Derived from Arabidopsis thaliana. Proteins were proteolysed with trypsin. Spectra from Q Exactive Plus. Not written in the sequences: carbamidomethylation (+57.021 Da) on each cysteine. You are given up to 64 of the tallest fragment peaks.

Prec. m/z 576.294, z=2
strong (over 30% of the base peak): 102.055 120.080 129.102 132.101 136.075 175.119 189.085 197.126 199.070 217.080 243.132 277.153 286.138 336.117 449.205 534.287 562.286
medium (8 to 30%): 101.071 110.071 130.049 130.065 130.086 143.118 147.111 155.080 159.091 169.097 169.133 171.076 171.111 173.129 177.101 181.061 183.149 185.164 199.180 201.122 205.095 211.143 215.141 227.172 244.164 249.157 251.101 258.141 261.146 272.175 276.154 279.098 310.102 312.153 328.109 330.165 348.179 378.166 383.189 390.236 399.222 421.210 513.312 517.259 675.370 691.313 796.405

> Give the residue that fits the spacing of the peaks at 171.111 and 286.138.
Gap: 115.027 | Match: aspartate (D) | Residue mass: 115.027

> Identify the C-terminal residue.
Leucine or isoleucine, written L/I.

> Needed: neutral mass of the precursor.
M = (m/z − 1.00728) × 2 = 1150.573 Da.

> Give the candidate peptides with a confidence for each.
1. LGDYLIESEL (prob. 0.99)

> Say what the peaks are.
imm(E) 102.055 | y1 132.101 | imm(Y) 136.075 | a2 143.118 | b2 171.111 | y2-H2O 243.132 | a3 258.141 | y2 261.146 | b3 286.138 | y3-H2O 330.165 | int(GDY) 336.117 | y3 348.179 | int(YLI) 390.236 | a4 421.210 | b4 449.205 | a5 534.287 | b5 562.286 | b6 675.370

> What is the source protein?
Profilin-1 (PRF1, Q42449), residues 122 to 131 (shared; other genes: 2).

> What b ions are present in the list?
b2, b3, b4, b5 and b6.

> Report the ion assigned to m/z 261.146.
m/z: 261.146 | Ion: y2 | Description: the last 2 residues (EL), charge 1+